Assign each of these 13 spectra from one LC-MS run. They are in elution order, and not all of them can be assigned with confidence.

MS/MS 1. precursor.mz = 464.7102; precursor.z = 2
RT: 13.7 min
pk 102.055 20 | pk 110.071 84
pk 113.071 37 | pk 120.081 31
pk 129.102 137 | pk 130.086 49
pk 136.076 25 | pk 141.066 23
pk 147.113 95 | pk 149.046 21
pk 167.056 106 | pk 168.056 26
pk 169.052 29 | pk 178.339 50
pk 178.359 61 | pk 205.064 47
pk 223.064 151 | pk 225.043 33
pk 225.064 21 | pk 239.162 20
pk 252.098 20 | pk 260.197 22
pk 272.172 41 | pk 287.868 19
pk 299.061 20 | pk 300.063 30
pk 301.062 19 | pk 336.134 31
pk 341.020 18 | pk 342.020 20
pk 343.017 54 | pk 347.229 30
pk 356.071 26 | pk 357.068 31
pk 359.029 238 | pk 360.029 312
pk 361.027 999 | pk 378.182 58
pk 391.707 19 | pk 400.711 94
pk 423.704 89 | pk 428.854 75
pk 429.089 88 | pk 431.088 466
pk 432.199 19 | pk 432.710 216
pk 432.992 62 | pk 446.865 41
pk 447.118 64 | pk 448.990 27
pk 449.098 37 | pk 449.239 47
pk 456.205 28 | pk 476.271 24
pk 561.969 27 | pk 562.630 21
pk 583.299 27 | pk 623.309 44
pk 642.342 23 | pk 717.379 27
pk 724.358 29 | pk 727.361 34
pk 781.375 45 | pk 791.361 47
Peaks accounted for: 147.113 = y1 | 260.197 = y2 | 347.229 = y3 | 476.271 = y4 | 623.309 = y5 | 724.358 = y6 | 781.375 = y7 | 205.064 = b2 | 129.102 = y1-H2O | 130.086 = y1-NH3 | 717.379 = y7-CH4SO | 141.066 = b2-CH4SO | 432.710 = prec-CH4SO 2+ | 102.055 = immonium E
Sequences that fit:
* M[Oxidation]GTM[Oxidation]ESLK (fairly high)

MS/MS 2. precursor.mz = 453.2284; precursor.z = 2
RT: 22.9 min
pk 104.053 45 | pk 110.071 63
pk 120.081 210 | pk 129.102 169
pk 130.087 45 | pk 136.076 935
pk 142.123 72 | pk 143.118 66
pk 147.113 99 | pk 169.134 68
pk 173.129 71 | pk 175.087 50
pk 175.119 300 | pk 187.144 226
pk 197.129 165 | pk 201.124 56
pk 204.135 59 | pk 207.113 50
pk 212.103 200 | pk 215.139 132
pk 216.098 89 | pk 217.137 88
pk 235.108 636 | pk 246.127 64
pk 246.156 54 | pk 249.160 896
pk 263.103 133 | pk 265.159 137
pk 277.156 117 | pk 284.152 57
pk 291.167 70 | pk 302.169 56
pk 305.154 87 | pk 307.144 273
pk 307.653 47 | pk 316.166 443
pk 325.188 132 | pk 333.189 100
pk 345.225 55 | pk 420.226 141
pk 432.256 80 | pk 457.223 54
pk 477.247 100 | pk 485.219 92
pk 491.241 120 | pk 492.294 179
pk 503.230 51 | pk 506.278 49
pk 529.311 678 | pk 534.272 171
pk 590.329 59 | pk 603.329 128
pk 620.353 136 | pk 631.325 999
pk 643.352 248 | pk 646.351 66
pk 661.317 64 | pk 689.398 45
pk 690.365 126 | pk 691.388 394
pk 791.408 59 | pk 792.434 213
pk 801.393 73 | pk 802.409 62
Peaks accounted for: 147.113 = y1 | 307.144 = y2 | 420.226 = y3 | 477.247 = y4 | 791.408 = y7 | 129.102 = y1-H2O | 130.087 = y1-NH3 | 235.108 = b5-NH3 2+
Sequences that fit:
* NGEKGLC[Carbamidomethyl]K (medium)

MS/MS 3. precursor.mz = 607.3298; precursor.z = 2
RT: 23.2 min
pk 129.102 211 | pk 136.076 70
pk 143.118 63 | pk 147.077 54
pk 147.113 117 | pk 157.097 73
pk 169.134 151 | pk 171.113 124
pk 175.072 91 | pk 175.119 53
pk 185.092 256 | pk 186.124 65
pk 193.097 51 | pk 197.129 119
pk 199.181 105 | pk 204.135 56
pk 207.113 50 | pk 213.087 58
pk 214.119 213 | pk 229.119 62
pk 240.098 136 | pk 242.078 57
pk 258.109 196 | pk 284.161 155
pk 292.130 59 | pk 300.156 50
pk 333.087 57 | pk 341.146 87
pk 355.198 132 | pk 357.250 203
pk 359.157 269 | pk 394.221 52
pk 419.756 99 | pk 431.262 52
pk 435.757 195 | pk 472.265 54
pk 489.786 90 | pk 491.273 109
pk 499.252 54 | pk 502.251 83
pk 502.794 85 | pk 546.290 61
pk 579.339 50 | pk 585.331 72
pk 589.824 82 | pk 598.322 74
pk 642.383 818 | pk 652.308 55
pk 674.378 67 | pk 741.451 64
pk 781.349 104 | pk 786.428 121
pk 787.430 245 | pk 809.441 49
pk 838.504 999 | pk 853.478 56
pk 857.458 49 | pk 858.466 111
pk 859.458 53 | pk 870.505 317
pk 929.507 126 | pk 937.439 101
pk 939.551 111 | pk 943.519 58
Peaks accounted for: 147.113 = y1 | 809.441 = y6 | 292.130 = b3 | 129.102 = y1-H2O | 193.097 = a2 | 598.322 = prec-H2O 2+ | 136.076 = immonium Y
Sequences that fit:
* GYALIEYEKK (low)
* IDM[Oxidation]PPLSSLPK (very low)
Likely also present: SSTTPVPSTPLK, 2+, precursor 607.84. Ions: 175.072 = b2 | 357.250 = y3 | 642.383 = y6 | 741.451 = y7 | 838.504 = y8 | 939.551 = y9

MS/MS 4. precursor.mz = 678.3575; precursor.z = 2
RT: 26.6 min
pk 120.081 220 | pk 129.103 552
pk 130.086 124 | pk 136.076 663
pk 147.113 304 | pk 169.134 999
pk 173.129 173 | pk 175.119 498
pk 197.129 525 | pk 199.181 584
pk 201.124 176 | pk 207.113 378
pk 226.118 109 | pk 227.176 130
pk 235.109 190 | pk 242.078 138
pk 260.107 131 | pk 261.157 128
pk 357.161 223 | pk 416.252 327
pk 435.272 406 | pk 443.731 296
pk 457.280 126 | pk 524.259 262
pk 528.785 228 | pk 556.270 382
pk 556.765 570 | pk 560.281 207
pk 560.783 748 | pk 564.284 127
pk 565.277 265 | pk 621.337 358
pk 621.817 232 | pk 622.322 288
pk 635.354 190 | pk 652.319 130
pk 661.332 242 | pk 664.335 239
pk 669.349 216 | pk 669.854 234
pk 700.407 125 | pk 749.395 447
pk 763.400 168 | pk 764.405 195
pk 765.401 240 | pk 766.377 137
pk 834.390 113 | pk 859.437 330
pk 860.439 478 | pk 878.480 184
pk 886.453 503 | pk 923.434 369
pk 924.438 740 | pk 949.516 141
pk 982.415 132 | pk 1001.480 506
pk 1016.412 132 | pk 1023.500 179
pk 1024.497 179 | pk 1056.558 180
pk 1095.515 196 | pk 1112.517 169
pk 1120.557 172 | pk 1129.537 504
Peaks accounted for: 175.119 = y1 | 435.272 = y3 | 621.337 = y5 | 749.395 = y6 | 886.453 = y7 | 443.731 = y7 2+ | 1001.480 = y8 | 1129.537 = y9 | 565.277 = y9 2+ | 621.817 = y10 2+ | 227.176 = b2 | 1112.517 = y9-NH3 | 556.270 = y9-H2O 2+ | 556.765 = y9-NH3 2+ | 199.181 = a2 | 669.349 = prec-H2O 2+ | 120.081 = immonium F | 622.322 = y10 2+ M+1 | 669.854 = prec-H2O 2+ M+1
Sequences that fit:
* LIQDHQADFLR (high)
Likely also present: YAPVC[Carbamidomethyl]VTM[Oxidation]PTAK, 2+, precursor 677.33. Ions: 147.113 = y1 | 235.109 = b2 | 416.252 = y4 | 664.335 = y6 | 763.400 = y7 | 923.434 = y8

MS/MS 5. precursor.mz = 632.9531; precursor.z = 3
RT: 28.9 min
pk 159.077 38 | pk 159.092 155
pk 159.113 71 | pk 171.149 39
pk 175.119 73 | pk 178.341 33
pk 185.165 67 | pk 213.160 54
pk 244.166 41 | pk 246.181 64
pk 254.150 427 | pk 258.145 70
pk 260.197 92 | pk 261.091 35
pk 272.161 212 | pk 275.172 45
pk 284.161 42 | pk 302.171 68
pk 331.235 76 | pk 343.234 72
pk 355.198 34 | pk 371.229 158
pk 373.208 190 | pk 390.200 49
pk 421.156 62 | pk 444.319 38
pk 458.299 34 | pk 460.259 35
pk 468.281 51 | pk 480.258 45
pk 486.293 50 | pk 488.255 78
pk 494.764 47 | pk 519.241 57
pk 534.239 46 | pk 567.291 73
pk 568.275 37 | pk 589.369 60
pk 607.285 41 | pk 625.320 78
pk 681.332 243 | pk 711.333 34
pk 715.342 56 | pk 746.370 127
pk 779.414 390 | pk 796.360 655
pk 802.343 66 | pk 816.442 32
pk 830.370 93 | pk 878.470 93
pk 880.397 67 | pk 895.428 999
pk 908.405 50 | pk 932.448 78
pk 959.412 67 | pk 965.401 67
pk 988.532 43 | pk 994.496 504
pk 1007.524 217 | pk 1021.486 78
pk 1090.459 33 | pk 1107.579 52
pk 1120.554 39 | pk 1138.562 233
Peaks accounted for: 275.172 = y2 | 390.200 = y3 | 519.241 = y4 | 746.370 = y6 | 932.448 = y7 | 802.343 = b7 | 965.401 = b8 | 258.145 = y2-NH3 | 159.113 = a2 | 159.092 = immonium W
Sequences that fit:
* SVKPDDC[Carbamidomethyl]YWNIEDQK (fairly high)
Likely also present: GTIVVDNSSAFR, 2+, precursor 633.33. Ions: 159.077 = b2 | 175.119 = y1 | 272.161 = b3 | 371.229 = b4 | 480.258 = y4 | 567.291 = y5 | 681.332 = y6 | 796.360 = y7 | 895.428 = y8 | 994.496 = y9 | 1107.579 = y10

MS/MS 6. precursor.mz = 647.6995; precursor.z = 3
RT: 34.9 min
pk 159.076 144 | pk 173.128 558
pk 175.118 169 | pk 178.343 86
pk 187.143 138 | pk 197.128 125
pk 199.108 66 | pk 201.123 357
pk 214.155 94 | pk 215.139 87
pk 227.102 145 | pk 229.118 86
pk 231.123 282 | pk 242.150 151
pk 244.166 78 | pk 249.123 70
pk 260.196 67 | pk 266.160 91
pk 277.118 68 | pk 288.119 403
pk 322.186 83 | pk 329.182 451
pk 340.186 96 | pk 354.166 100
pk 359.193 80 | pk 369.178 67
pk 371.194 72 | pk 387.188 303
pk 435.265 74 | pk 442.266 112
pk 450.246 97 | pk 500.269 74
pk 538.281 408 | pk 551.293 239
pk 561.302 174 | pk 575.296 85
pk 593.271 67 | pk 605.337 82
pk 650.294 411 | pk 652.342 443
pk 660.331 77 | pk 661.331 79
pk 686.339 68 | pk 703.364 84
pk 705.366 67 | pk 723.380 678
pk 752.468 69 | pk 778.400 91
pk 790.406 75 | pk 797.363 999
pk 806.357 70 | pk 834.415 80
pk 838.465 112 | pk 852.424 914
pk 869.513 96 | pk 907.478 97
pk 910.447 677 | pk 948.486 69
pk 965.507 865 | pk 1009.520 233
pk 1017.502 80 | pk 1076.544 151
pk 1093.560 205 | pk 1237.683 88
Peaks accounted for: 260.196 = y2 | 187.143 = y3 2+ | 752.468 = y6 | 1237.683 = y11 | 838.465 = y15 2+ | 266.160 = b2 | 605.337 = b5 | 948.486 = b8 | 1076.544 = b10
Sequences that fit:
* KHPELVEDGAIHIEIIK (fairly high)

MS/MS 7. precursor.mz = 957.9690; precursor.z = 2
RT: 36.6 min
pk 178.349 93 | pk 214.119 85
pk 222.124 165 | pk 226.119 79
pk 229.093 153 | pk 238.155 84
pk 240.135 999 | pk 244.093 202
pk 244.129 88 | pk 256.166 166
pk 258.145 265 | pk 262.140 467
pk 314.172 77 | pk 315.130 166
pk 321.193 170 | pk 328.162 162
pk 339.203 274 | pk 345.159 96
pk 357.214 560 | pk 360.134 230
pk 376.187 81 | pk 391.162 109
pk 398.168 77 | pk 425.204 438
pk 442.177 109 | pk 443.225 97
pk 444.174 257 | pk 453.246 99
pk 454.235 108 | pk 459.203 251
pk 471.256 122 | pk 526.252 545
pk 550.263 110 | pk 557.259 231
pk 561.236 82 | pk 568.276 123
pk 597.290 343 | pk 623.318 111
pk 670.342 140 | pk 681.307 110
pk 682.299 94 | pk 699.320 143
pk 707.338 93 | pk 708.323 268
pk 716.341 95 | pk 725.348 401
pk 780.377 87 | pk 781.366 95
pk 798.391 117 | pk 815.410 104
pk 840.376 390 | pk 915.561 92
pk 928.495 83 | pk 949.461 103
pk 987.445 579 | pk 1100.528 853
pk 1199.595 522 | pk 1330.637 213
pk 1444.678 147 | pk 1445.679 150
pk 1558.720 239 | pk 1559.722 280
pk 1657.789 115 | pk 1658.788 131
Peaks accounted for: 262.140 = y2 | 425.204 = y3 | 526.252 = y4 | 597.290 = y5 | 725.348 = y6 | 840.376 = y7 | 987.445 = y8 | 1100.528 = y9 | 1199.595 = y10 | 1330.637 = y11 | 1444.678 = y12 | 1558.720 = y13 | 1657.789 = y14 | 258.145 = b2 | 357.214 = b3 | 471.256 = b4 | 716.341 = b6 | 815.410 = b7 | 928.495 = b8 | 244.129 = y2-H2O | 707.338 = y6-H2O | 708.323 = y6-NH3 | 240.135 = b2-H2O | 339.203 = b3-H2O | 453.246 = b4-H2O | 454.235 = b4-NH3 | 568.276 = b5-NH3 | 699.320 = b6-NH3 | 949.461 = prec-NH3 2+ | 214.119 = internal VN | 229.093 = internal NN | 244.093 = internal DQ | 315.130 = internal DQA | 328.162 = internal VNN | 345.159 = internal NMV | 360.134 = internal NNM | 376.187 = internal LFD | 391.162 = internal FDQ | 459.203 = internal VNNM | 1445.679 = y12 M+1 | 1559.722 = y13 M+1 | 1658.788 = y14 M+1
Sequences that fit:
* EKVNNMVLFDQATYDK (high)

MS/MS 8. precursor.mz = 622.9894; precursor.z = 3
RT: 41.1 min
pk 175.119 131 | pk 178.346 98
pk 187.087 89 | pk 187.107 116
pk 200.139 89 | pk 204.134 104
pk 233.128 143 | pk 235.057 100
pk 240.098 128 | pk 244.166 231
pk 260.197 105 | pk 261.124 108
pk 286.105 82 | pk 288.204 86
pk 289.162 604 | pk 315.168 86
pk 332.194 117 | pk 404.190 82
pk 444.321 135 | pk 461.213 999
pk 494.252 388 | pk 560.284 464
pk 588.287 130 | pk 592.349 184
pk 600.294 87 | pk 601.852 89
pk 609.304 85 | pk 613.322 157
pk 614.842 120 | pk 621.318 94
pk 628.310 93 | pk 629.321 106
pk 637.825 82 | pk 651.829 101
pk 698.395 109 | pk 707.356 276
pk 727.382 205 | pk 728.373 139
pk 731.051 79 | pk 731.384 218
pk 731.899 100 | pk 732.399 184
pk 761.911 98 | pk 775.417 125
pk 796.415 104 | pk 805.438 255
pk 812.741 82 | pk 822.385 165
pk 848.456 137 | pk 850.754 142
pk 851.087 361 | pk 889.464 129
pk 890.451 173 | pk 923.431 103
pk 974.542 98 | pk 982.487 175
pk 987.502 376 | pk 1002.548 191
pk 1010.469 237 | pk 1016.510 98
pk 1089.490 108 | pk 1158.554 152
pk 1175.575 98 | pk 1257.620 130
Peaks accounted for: 204.134 = y2 | 332.194 = y3 | 592.349 = y5 | 731.899 = y13 2+ | 805.438 = y14 2+ | 187.107 = y2-NH3 | 315.168 = y3-NH3 | 240.098 = b2-H2O | 600.294 = b5-H2O | 796.415 = b7-H2O | 982.487 = b9-H2O | 1257.620 = b11-H2O
Sequences that fit:
* EQFGRPVGEFQFIQGK (fairly high)

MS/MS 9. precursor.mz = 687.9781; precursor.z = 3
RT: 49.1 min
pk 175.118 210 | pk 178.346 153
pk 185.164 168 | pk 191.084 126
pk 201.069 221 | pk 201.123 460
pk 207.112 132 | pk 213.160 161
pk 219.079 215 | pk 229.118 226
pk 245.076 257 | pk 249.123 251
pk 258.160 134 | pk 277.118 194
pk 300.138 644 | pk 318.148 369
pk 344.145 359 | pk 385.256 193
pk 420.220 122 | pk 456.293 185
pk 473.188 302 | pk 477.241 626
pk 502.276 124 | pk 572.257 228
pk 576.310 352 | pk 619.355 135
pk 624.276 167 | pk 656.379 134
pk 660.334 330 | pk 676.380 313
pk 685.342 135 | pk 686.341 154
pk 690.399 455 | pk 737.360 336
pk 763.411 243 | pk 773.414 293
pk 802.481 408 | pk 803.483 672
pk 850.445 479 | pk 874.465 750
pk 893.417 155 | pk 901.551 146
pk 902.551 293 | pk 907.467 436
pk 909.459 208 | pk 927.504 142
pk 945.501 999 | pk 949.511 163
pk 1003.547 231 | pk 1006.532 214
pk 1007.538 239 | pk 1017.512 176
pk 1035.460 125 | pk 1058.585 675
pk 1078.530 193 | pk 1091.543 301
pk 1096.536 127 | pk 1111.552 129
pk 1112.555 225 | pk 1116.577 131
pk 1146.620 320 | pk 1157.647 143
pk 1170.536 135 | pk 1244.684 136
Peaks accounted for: 175.118 = y1 | 1170.536 = y9 | 893.417 = y15 2+ | 277.118 = b2 | 249.123 = a2
Sequences that fit:
* FEAGQMEVWDHMSPELR (low)
Likely also present: DIDEVILVGGSTR, 2+, precursor 687.37. Ions: 229.118 = b2 | 344.145 = b3 | 420.220 = y4 | 473.188 = b4 | 477.241 = y5 | 572.257 = b5 | 576.310 = y6 | 685.342 = b6 | 802.481 = y8 | 901.551 = y9

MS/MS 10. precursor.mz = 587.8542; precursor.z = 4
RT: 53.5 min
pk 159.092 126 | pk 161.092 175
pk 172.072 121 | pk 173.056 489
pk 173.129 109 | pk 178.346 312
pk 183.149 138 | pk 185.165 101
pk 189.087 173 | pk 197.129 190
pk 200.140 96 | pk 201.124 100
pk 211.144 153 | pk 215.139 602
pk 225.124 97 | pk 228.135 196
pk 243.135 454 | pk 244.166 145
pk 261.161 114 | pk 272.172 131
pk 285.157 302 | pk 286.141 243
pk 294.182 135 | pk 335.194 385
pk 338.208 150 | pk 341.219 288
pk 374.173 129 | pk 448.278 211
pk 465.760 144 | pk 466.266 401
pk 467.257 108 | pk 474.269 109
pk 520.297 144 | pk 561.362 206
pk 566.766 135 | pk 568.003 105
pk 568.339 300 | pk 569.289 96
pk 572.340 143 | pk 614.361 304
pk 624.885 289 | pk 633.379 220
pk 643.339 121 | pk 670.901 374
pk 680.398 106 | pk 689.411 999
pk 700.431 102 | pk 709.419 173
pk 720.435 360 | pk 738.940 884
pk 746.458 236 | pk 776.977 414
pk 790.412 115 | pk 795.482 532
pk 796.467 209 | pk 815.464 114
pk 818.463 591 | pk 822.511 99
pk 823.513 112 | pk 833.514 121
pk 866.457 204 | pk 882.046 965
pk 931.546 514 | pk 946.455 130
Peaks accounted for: 572.340 = y6 | 700.431 = y7 | 815.464 = y8 | 614.361 = y12 2+ | 670.901 = y13 2+ | 720.435 = y14 2+ | 776.977 = y15 2+ | 833.514 = y16 2+ | 882.046 = y17 2+ | 189.087 = b2 | 796.467 = b8 | 201.124 = y4-NH3 2+ | 569.289 = b6-NH3 | 161.092 = a2 | 285.157 = internal LNG
Sequences that fit:
* TSLNGIPLLVLGNKIDKPGALSK (fairly high)

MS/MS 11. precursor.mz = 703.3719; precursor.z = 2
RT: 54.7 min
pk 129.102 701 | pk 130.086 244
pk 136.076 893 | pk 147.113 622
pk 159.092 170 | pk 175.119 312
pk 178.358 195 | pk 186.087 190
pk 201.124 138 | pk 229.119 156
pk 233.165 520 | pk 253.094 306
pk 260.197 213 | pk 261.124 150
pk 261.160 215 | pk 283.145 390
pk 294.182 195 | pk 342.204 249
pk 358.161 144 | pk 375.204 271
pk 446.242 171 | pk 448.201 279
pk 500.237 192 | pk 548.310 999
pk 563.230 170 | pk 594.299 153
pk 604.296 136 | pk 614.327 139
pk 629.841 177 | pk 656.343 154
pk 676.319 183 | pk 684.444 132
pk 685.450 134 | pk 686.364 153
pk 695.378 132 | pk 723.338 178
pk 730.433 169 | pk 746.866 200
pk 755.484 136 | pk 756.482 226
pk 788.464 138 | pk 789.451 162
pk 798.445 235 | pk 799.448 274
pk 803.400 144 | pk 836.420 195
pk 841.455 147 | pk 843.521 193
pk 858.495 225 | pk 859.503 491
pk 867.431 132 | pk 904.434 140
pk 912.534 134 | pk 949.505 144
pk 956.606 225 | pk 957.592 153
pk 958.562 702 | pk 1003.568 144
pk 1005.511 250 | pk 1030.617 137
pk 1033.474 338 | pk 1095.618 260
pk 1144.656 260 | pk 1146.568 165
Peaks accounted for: 147.113 = y1 | 260.197 = y2 | 730.433 = y6 | 843.521 = y7 | 958.562 = y8 | 1095.618 = y9 | 548.310 = y9 2+ | 629.841 = y10 2+ | 448.201 = b3 | 563.230 = b4 | 676.319 = b5 | 904.434 = b7 | 1033.474 = b8 | 1146.568 = b9 | 129.102 = y1-H2O | 130.086 = y1-NH3 | 283.145 = a2 | 342.204 = internal DLI | 358.161 = internal IDE | 136.076 = immonium Y
Sequences that fit:
* FYHDLIDELLK (low)
* FYHDLIDELIK (low)

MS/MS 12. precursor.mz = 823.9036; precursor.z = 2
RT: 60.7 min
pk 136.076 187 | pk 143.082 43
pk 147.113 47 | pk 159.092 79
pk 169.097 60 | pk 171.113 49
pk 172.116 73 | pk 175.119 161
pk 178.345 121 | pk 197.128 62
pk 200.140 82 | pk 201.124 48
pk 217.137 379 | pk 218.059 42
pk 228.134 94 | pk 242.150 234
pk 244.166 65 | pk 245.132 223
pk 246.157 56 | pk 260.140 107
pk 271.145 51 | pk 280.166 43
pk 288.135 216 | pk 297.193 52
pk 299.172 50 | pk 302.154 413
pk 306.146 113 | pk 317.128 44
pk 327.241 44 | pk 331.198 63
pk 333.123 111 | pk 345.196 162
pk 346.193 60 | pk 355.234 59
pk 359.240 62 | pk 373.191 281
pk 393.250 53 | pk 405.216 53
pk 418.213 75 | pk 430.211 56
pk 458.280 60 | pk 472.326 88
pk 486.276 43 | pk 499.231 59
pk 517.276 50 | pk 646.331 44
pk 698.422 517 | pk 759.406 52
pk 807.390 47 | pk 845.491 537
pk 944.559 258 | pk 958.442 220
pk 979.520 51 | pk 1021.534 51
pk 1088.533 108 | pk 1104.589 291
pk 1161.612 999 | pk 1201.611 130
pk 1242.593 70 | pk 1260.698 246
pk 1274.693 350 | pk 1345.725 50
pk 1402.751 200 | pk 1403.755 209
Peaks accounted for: 147.113 = y1 | 244.166 = y2 | 331.198 = y3 | 517.276 = y4 | 759.406 = y6 | 1088.533 = y9 | 1201.611 = y10 | 333.123 = b3 | 159.092 = immonium W
Sequences that fit:
* MSNIIDDVLEWSPK (fairly high)

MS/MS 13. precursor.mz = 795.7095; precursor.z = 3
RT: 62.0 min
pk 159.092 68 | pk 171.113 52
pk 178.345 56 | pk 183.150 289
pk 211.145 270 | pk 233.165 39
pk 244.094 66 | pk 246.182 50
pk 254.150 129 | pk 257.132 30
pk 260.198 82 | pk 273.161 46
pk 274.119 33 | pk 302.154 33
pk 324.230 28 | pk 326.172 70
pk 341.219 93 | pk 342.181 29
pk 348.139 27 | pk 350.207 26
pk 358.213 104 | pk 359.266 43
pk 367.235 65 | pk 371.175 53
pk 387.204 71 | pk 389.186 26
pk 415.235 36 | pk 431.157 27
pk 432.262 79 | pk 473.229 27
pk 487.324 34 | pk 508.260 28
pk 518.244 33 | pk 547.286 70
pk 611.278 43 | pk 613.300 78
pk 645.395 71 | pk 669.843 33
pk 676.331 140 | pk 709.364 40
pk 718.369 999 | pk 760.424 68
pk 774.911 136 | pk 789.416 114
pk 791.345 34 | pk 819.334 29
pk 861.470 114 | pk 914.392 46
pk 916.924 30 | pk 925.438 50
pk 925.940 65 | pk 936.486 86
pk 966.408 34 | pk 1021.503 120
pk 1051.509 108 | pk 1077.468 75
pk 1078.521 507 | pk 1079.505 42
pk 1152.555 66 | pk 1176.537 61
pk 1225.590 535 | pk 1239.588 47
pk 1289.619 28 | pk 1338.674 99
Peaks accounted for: 246.182 = y2 | 432.262 = y3 | 547.286 = y4 | 676.331 = y5 | 789.416 = y6 | 936.486 = y7 | 1051.509 = y8 | 1152.555 = y9 | 1239.588 = y10 | 925.438 = y16 2+ | 171.113 = b2 | 302.154 = b3 | 389.186 = b4 | 415.235 = y3-NH3 | 916.924 = y16-NH3 2+ | 371.175 = b4-H2O | 518.244 = b5-H2O | 159.092 = immonium W | 925.940 = y16 2+ M+1
Sequences that fit:
* GLMSFPLDGNNSTDFIEDWVK (high)

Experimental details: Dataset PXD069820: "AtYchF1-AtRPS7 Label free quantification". The sample analysed here came from Arabidopsis thaliana. The sample: material: whole seedlings; time: 11 days old. Proteins were subjected to digestion with trypsin. For these measurements the instrument was Orbitrap Fusion Lumos and fragmentation was done by HCD.